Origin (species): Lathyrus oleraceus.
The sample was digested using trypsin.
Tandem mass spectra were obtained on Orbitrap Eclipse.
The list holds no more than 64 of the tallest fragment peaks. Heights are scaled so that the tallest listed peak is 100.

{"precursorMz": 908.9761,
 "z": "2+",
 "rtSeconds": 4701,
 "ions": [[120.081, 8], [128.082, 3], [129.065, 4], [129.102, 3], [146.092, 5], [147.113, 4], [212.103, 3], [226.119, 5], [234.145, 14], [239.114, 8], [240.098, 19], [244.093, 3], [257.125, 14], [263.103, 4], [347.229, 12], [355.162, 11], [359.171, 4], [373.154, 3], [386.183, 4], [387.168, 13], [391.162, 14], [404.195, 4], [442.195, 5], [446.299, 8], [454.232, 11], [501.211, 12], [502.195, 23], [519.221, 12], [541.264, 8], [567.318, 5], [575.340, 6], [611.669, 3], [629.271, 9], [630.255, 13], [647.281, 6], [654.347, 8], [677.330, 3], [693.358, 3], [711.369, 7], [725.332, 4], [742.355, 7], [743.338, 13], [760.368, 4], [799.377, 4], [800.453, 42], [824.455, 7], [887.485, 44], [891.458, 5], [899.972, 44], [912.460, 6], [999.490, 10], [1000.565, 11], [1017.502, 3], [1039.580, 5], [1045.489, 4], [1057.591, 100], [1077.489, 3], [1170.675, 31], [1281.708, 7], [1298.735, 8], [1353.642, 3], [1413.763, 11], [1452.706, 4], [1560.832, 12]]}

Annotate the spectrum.
y1+ +K = 147.113; y2+ +S = 234.145; y3+ +I = 347.229; y4+ +V = 446.299; y5+ +E = 575.340; y7+ +PQ = 800.453; y8+ +S = 887.485; y9+ +L = 1000.565; y10+ +G = 1057.591; y11+ +I = 1170.675; y12+ +Q = 1298.735; y13+ +D = 1413.763; y14+ +F = 1560.832; b2+ +QQ = 257.125; b3+ +F = 404.195; b4+ +D = 519.221; b5+ +Q = 647.281; b6+ +I = 760.368; b9+ +GLS = 1017.502; y1-H2O+ = 129.102; y10-H2O+ = 1039.580; y12-NH3+ = 1281.708; b2-H2O+ = 239.114; b2-NH3+ = 240.098; b3-H2O+ = 386.183; b3-NH3+ = 387.168; b4-H2O+ = 501.211; b4-NH3+ = 502.195; b5-H2O+ = 629.271; b5-NH3+ = 630.255; b6-H2O+ = 742.355; b6-NH3+ = 743.338; b7-H2O+ = 799.377; b8-H2O+ = 912.460; b9-H2O+ = 999.490; b12-H2O+ = 1353.642; b13-H2O+ = 1452.706; precursor-H2O++ = 899.972; int(PQ) = 226.119; int(DQ) = 244.093; int(FD) = 263.103; int(PQE) = 355.162; int(QFD) = 391.162; int(SPQE) = 442.195; int(PQEV) = 454.232; int(PQEVI) = 567.318; int(PQEVIS) = 654.347; imm(F) = 120.081

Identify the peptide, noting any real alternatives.
QQFDQIGLSPQEVISK, 0.99

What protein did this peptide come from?
Protein TIC 40, chloroplastic (TIC40, Q8GT66, Pisum sativum), residues 364 to 379 (not unique: other genes encoding it, 1).

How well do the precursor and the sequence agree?
The theoretical m/z is 908.9756, which gives an error of +0.5 ppm.

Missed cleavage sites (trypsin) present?
The peptide contains none.

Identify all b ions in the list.
b2, b3, b4, b5, b6 and b9.